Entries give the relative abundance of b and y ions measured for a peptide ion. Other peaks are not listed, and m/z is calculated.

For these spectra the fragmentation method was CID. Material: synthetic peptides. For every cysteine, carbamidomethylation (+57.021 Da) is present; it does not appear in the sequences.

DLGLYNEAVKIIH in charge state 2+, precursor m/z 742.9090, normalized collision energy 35
229.118 10 b2+
269.161 17 y2+
286.140 35 b3+
382.245 14 y3+
399.224 17 b4+
405.248 1 y7++
462.269 1 y8++
510.340 40 y4+
543.801 31 y9++
552.290 3 b10++
562.287 11 b5+
600.343 23 y10++
608.832 3 b11++
609.408 22 y5+
628.854 88 y11++
665.374 2 b12++
676.330 9 b6+
680.445 32 y6+
685.396 86 y12++
805.373 13 b7+
809.488 20 y7+
876.410 14 b8+
923.531 65 y8+
975.478 38 b9+
1086.594 84 y9+
1103.573 13 b10+
1199.678 6 y10+
1216.657 45 b11+
1256.700 9 y11+
1329.741 100 b12+
1369.784 1 y12+

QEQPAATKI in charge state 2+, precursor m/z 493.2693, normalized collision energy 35
252.163 1 y5++
258.108 12 b2+
260.197 23 y2+
300.689 12 y6++
361.245 67 y3+
364.719 6 y7++
386.167 13 b3+
427.722 16 b8++
429.240 1 y8++
432.282 29 y4+
503.319 5 y5+
554.257 4 b5+
600.372 100 y6+
625.294 10 b6+
726.342 11 b7+
728.430 13 y7+
854.437 4 b8+
857.473 1 y8+

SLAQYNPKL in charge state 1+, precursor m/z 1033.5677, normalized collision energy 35
357.250 52 y3+
400.219 20 b4+
471.293 70 y4+
563.282 41 b5+
634.356 64 y5+
677.325 76 b6+
762.414 32 y6+
774.378 12 b7+
833.452 100 y7+
902.473 18 b8+
946.536 4 y8+

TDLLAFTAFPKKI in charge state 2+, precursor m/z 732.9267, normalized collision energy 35
217.082 4 b2+
260.197 20 y2+
330.166 36 b3+
352.229 1 y6++
388.292 9 y3+
443.250 11 b4+
476.287 2 y8++
485.345 87 y4+
514.287 19 b5+
568.347 18 y10++
603.332 3 b11++
624.889 78 y11++
632.413 47 y5+
661.356 16 b6+
682.403 3 y12++
703.450 29 y6+
762.403 6 b7+
804.498 62 y7+
833.440 21 b8+
951.566 85 y8+
980.509 30 b9+
1022.603 100 y9+
1077.562 2 b10+
1135.687 23 y10+
1205.656 4 b11+
1248.771 3 y11+
1333.751 2 b12+
1363.798 1 y12+